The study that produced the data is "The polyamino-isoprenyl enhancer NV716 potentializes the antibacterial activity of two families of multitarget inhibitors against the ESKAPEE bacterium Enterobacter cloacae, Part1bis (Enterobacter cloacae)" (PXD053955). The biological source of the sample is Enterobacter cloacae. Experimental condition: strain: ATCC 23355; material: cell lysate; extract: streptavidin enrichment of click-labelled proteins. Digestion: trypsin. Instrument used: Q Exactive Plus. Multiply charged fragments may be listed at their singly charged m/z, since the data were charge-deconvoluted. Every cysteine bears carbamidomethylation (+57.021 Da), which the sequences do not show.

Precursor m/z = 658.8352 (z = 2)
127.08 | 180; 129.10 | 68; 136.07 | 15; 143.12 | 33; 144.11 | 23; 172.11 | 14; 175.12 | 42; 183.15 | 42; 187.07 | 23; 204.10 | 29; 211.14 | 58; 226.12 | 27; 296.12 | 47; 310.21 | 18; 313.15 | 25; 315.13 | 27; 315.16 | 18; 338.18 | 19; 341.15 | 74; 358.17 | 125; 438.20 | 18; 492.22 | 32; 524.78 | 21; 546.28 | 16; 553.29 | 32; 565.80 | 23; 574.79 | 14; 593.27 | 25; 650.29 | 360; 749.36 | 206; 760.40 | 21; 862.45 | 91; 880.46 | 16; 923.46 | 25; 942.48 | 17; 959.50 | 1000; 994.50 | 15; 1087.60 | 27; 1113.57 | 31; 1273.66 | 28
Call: ADK[Carbamyl]PLVGTGMER
Confidence: 0.90
Modified residues: carbamylation on K3; Molecular formula: C54H93N17O19S; Calculated mass: 1315.6554 Da; Precursor mass error: +0.3 ppm; Bonds covered: 8 of 11; Measured neutral mass: 1315.656 Da
Peak assignments: y1 = 175.12, int PL-CO = 183.15, b2 = 187.07, int PL = 211.14, int PLV = 310.21, int VGTG = 315.16, b3-NH3 = 341.15, b3 = 358.17, b4-NH3 = 438.20, y4 = 492.22, y10^2 = 565.80, y5 = 593.27, y6 = 650.29, y7 = 749.36, y8 = 862.45, y9-NH3 = 942.48, y9 = 959.50, y10-NH3 = 1113.57